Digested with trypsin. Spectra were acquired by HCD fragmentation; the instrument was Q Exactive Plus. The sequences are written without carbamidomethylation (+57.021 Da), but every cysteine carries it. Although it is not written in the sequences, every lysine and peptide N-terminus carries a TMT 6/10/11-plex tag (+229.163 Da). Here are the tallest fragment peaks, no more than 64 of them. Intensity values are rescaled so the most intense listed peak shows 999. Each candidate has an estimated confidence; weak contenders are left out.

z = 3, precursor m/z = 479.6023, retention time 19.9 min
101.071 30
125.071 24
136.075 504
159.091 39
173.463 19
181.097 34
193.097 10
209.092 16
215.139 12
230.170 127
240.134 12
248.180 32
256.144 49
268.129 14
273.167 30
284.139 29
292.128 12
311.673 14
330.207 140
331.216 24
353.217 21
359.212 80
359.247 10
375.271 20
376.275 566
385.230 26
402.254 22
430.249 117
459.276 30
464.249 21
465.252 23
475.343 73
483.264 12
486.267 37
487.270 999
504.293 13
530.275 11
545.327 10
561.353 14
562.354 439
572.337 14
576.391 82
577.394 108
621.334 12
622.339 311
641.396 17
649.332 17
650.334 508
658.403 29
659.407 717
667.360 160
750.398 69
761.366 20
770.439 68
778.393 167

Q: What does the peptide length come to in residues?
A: It has 8 residues.

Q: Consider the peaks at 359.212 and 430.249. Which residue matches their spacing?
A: Subtraction gives 71.037, which matches the residue mass of alanine (A) (71.037).

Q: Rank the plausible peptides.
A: EAGYQPWK, 0.99

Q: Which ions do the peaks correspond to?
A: y1+ = 376.275; y2+ = 562.354; y3+ = 659.407; y3++ = 330.207; b1+ = 359.212; b2+ = 430.249; b3+ = 487.270; b4+ = 650.334; b5+ = 778.393; y1-NH3+ = 359.247; y2-NH3+ = 545.327; y2-NH3++ = 273.167; y3-H2O+ = 641.396; y4-NH3+ = 770.439; b5-NH3+ = 761.366; a1+ = 331.216; a2+ = 402.254; a3+ = 459.276; a4+ = 622.339; a5+ = 750.398; PW-CO internal = 256.144; PW internal = 284.139; YQ internal = 292.128; imm. Q = 101.071; imm. Y = 136.075; imm. W = 159.091; whole tag = 230.170

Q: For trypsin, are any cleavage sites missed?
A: Zero missed sites.

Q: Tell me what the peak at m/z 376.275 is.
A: It is y1+ at m/z 376.275: the last residue (K), charge 1+.